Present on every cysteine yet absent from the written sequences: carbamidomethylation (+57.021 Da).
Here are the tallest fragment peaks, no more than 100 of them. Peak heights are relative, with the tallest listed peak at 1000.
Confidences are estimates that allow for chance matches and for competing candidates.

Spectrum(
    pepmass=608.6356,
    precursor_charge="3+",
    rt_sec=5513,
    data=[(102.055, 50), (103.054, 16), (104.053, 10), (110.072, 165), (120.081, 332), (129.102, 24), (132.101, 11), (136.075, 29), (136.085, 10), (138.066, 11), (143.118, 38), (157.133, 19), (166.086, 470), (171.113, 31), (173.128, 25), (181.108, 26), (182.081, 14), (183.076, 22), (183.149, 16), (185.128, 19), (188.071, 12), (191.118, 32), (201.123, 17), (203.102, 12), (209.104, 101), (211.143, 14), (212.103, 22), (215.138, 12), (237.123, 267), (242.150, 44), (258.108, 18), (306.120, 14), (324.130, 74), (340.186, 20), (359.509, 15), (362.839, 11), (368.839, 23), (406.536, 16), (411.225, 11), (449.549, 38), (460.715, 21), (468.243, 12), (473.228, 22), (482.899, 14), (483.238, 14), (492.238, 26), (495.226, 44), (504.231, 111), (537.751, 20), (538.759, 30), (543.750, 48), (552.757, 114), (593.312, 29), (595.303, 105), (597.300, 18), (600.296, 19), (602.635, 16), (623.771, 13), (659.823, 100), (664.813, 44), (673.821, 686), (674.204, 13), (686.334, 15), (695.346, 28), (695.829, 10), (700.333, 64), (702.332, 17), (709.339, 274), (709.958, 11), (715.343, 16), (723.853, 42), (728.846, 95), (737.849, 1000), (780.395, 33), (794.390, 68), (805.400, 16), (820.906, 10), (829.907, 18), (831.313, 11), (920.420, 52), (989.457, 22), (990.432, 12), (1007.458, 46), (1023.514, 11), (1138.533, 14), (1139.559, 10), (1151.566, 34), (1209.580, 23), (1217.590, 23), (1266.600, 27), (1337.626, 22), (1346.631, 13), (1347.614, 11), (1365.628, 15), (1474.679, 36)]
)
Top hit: HADLRPDDSPLEAGLAF (near certain)
Chemical formula: C80H122N22O27 | Calculated mass: 1822.8850 Da | Precursor mass error: -0.0 ppm | Bonds covered: 13 of 16 | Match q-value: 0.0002 | Observed mass: 1822.885 Da | Residues whose order the peaks leave open: H1-A2, L4-R5, P6-D7
Peak annotations: {"y1": 166.09, "y2": 237.12, "b2": 209.10, "b3": 324.13, "b5": 593.31, "b7": 805.40, "b8": 920.42, "b8^2": 460.72, "b9": 1007.46, "b9^2": 504.23, "b10^2": 552.76, "b11": 1217.59, "b12": 1346.63, "b12^2": 673.82, "b13^2": 709.34, "b14": 1474.68, "b14^2": 737.85, "b15^2": 794.39, "b16^2": 829.91, "b3-H2O": 306.12, "b9-NH3": 990.43, "b9-H2O^2": 495.23, "b10-H2O^2": 543.75, "b11-H2O^2": 600.30, "b12-H2O^2": 664.81, "b13-H2O^2": 700.33, "b14-H2O^2": 728.85, "b16-H2O^2": 820.91, "a2": 181.11, "parent-H2O^3": 602.64, "int GL-CO": 143.12, "int LA-CO": 157.13, "int GL": 171.11, "int PL-CO": 183.15, "int LA": 185.13, "int PL": 211.14, "int AGL": 242.15, "int EAG": 258.11, "int PLE": 340.19, "int PLEA": 411.23, "int PLEAG": 468.24, "imm(E)": 102.06, "imm(H)": 110.07, "imm(F)": 120.08}

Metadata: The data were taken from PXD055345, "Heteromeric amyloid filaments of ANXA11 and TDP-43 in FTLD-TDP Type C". In terms of species, the sample is from Homo sapiens. Protease: chymotrypsin. Acquisition: HCD on Q Exactive Plus.